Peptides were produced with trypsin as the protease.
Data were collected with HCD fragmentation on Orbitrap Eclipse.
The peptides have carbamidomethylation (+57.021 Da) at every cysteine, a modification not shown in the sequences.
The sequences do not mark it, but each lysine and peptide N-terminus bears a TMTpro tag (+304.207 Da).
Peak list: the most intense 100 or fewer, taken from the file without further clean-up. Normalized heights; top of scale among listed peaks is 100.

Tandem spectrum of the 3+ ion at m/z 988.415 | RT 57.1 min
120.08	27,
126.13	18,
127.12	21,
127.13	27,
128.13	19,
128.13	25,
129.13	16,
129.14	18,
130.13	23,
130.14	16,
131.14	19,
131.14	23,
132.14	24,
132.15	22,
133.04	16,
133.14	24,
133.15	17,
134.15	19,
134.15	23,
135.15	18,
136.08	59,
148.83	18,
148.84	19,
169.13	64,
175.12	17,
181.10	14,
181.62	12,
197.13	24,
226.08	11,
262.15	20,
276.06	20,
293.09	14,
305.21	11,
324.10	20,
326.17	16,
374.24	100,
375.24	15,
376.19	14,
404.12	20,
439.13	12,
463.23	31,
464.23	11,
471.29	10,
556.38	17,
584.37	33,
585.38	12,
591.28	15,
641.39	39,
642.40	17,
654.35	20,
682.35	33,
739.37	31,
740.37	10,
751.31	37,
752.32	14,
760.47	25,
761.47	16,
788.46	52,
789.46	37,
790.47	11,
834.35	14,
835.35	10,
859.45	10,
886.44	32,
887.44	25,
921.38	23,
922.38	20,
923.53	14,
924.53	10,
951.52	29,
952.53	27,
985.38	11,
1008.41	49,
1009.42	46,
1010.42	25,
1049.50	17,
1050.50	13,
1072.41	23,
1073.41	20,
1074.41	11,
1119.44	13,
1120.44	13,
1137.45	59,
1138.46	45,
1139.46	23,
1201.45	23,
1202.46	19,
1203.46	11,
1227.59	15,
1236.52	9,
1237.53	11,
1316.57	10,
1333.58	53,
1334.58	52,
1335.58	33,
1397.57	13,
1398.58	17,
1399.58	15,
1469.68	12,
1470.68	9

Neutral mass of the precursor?
With 1.00728 as the proton mass, (m/z − 1.00728) × 3 = 2962.223 Da.

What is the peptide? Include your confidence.
S[Phospho]PLGFYCDQNPVESSM[Oxidation]CQSNSR - confident

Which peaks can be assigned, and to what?
imm F = 120.08, reporter = 126.13, reporter = 127.12, reporter = 127.13, reporter = 128.13, reporter = 128.13, reporter = 129.13, reporter = 129.14, reporter = 130.13, reporter = 130.14, reporter = 131.14, reporter = 131.14, reporter = 132.14, reporter = 132.15, imm C(cam) = 133.04, reporter = 133.14, reporter = 133.15, reporter = 134.15, reporter = 134.15, reporter = 135.15, imm Y = 136.08, y1 = 175.12, y2 = 262.15, whole tag = 305.21, PVE internal = 326.17, y3 = 376.19, CDQ internal = 404.12, YCD internal = 439.13, y4 = 463.23, y4 iso1 = 464.23, b2-H3PO4 = 471.29, b3-H3PO4 = 584.37, b3-H3PO4 iso1 = 585.38, y5 = 591.28, b4-H3PO4 = 641.39, b4-H3PO4 iso1 = 642.40, a3 = 654.35, b3 = 682.35, b4 = 739.37, b4 iso1 = 740.37, y6 = 751.31, y6 iso1 = 752.32, b5-H3PO4 = 788.46, b5-H3PO4 iso1 = 789.46, b5-H3PO4 iso2 = 790.47, y7-CH4SO = 834.35, y7-CH4SO iso1 = 835.35, b5 = 886.44, b5 iso1 = 887.44, y8-CH4SO = 921.38, y8-CH4SO iso1 = 922.38, b6-H3PO4 = 951.52, b6-H3PO4 iso1 = 952.53, y8 = 985.38, y9-CH4SO = 1008.41, y9-CH4SO iso1 = 1009.42, y9-CH4SO iso2 = 1010.42, b6 = 1049.50, b6 iso1 = 1050.50, y9 = 1072.41, y9 iso1 = 1073.41, y9 iso2 = 1074.41, y10-CH4SO = 1137.45, y10-CH4SO iso1 = 1138.46, y10-CH4SO iso2 = 1139.46, y10 = 1201.45, y10 iso1 = 1202.46, y10 iso2 = 1203.46, y11-CH4SO = 1236.52, y11-CH4SO iso1 = 1237.53, y12-CH4SO = 1333.58, y12-CH4SO iso1 = 1334.58, y12-CH4SO iso2 = 1335.58, y12 = 1397.57, y12 iso1 = 1398.58, y12 iso2 = 1399.58

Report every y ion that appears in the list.
y1, y2, y3, y4, y5, y6, y8, y9, y10 and y12.